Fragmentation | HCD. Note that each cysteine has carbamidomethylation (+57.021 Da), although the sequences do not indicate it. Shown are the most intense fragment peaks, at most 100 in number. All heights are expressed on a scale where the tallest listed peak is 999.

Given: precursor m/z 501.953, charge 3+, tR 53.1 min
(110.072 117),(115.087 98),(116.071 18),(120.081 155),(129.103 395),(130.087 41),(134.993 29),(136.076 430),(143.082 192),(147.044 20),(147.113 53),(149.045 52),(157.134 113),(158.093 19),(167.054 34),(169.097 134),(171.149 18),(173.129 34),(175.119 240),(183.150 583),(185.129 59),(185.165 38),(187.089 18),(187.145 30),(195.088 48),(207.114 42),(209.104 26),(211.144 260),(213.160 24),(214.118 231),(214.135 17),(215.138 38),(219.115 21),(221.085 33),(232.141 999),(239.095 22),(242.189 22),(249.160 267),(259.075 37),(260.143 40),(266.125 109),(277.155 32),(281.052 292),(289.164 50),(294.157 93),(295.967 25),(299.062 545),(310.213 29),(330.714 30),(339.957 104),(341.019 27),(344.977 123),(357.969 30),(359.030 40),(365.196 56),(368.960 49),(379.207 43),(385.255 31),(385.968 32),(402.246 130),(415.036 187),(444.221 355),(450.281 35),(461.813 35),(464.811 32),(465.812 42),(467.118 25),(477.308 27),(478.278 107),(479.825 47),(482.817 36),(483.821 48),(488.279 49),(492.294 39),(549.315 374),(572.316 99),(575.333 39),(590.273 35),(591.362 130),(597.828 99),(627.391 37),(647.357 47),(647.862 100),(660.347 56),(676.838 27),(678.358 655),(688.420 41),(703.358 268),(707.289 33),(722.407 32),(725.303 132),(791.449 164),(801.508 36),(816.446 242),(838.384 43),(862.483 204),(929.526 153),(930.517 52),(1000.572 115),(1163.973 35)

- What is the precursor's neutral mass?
  M = (m/z − 1.00728) × 3 = 1502.837 Da.

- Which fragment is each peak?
  175.12 is y1 | 232.14 is y2 | 444.22 is y4 | 572.32 is y5 | 703.36 is y6 | 816.45 is y7 | 929.53 is y8 | 1000.57 is y9 | 597.83 is y11²⁺ | 647.36 is y12²⁺ | 211.14 is b2 | 310.21 is b3 | 575.33 is b6 | 688.42 is b7 | 801.51 is b8 | 158.09 is y1-NH3 | 183.15 is a2 | 266.13 is internal-GHA | 294.16 is internal-VGH | 365.20 is internal-VGHA | 379.21 is internal-GHAL | 110.07 is imm(H)

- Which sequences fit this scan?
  {"PLVGHALLMKPDGR": "99%"}